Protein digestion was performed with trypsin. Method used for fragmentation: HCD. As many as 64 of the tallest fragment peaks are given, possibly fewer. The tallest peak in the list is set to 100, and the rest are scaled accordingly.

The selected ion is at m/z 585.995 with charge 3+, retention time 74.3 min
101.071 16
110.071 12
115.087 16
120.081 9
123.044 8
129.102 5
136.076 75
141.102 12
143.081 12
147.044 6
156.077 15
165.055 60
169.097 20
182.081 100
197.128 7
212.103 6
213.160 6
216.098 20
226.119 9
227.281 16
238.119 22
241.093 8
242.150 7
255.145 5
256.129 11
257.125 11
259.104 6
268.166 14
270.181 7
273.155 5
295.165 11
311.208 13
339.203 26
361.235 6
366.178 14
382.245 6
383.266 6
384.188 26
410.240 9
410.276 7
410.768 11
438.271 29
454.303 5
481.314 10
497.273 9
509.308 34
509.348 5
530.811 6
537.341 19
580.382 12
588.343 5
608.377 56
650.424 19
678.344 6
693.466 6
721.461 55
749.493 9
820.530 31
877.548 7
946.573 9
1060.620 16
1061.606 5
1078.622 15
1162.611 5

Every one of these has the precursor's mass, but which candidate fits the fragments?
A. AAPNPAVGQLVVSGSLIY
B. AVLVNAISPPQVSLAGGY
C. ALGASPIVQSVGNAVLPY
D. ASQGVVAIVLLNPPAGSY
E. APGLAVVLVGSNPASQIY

Option E: APGLAVVLVGSNPASQIY.

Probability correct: 0.99
Peaks accounted for: 182.081 [y1] | 295.165 [y2] | 678.344 [y6] | 169.097 [b2] | 226.119 [b3] | 339.203 [b4] | 410.240 [b5] | 509.308 [b6] | 608.377 [b7] | 721.461 [b8] | 820.530 [b9] | 877.548 [b10] | 1078.622 [b12] | 946.573 [b11-H2O] | 1060.620 [b12-H2O] | 1061.606 [b12-NH3] | 141.102 [a2] | 311.208 [a4] | 382.245 [a5] | 481.314 [a6] | 580.382 [a7] | 693.466 [a8] | 212.103 [int(NP)] | 213.160 [int(VL)] | 216.098 [int(SQ)] | 238.119 [int(PAS-H2O)] | 241.093 [int(GSN-H2O)] | 242.150 [int(QI)] | 256.129 [int(PAS)] | 259.104 [int(GSN)] | 268.166 [int(PGL)] | 270.181 [int(AVV)] | 383.266 [int(LAVV)] | 384.188 [int(PASQ)] | 438.271 [int(PGLAV)] | 497.273 [int(PASQI)] | 537.341 [int(PGLAVV)] | 101.071 [imm(Q)] | 136.076 [imm(Y)]